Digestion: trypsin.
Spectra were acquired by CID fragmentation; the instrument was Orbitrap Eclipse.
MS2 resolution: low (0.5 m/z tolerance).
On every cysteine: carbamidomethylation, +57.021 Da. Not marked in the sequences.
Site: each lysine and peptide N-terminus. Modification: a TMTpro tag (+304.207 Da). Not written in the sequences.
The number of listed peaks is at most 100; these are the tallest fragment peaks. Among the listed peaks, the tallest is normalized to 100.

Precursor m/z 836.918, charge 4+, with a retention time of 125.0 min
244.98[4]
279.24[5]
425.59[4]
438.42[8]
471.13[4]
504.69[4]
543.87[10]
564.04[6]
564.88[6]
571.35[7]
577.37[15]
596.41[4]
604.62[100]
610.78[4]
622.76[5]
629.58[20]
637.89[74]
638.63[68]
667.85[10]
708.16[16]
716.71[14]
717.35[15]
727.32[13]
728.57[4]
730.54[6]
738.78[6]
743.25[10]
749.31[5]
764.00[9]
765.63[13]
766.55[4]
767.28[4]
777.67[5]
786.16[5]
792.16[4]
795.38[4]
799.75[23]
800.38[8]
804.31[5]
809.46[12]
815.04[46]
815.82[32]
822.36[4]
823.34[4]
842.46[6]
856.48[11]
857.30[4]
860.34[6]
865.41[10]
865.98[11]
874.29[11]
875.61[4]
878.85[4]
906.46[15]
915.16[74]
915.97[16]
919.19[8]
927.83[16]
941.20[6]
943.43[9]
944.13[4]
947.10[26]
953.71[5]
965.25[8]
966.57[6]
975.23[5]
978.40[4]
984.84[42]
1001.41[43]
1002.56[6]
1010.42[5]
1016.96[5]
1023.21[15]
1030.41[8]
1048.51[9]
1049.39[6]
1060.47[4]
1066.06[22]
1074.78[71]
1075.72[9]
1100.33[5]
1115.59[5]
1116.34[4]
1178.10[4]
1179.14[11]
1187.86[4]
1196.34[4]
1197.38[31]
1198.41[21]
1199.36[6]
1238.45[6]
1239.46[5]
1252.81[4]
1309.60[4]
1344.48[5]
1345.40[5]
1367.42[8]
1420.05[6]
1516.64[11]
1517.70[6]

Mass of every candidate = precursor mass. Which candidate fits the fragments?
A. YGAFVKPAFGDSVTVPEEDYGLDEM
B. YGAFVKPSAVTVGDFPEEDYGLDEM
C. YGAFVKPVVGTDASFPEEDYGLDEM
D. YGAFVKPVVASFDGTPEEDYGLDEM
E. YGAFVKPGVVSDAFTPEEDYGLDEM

The answer is YGAFVKPSAVTVGDFPEEDYGLDEM, option B.

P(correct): 99%
Matched peaks: y2 (279.24), b3 (596.41), b6++ (637.89), y6 (727.32), b4 (743.25), b9++ (765.63), b10++ (815.04), b11++ (865.98), b12-H2O++ or b12-NH3++ (906.46), b12++ (915.16), b13++ (943.43), b14++ (1001.41), b15++ (1074.78), y9 (1100.33), b17-NH3++ or b17-H2O++ (1179.14), b17++ (1187.86), y10 (1197.38), y10 13C (1198.41), y11 (1344.48), y11 13C (1345.40), y13 (1516.64), y13 13C (1517.70)